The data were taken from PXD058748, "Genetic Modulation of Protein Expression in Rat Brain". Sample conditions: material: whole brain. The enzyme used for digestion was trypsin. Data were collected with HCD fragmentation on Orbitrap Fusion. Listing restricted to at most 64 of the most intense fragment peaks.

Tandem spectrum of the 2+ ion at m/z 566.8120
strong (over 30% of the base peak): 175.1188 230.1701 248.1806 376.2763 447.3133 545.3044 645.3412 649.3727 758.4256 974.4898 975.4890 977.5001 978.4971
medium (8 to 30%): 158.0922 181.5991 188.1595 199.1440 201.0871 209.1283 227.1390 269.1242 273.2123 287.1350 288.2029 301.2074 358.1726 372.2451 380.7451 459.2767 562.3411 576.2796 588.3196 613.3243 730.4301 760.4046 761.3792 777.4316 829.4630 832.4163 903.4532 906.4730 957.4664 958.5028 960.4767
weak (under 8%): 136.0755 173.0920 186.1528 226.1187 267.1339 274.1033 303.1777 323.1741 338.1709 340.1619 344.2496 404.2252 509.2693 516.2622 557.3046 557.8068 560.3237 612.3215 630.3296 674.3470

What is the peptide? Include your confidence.
[TMT6plex]-AASEGLAER
Probability: 0.99

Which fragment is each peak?
mz,ion
175.1188,y1
545.3044,y5
674.3470,y6
761.3792,y7
832.4163,y8
301.2074,b1
372.2451,b2
459.2767,b3
588.3196,b4
645.3412,b5
758.4256,b6
829.4630,b7
958.5028,b8
158.0922,y1-NH3
287.1350,y2-NH3
358.1726,y3-NH3
273.2123,a1
344.2496,a2
560.3237,a4
730.4301,a6
557.8068,parent-H2O^2
274.1033,internal-SEG
230.1701,tag ion

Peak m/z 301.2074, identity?
At m/z 301.2074 the ion is b1, which denotes the first residue (A), charge 1+.

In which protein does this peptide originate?
tRNA (guanine(26)-N(2))-dimethyltransferase (Trmt1, A0A140UHW6), residues 570 to 578.

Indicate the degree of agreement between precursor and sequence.
The computed m/z is 566.8116; the error is therefore +0.7 ppm.

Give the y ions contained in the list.
y1, y5, y6, y7 and y8.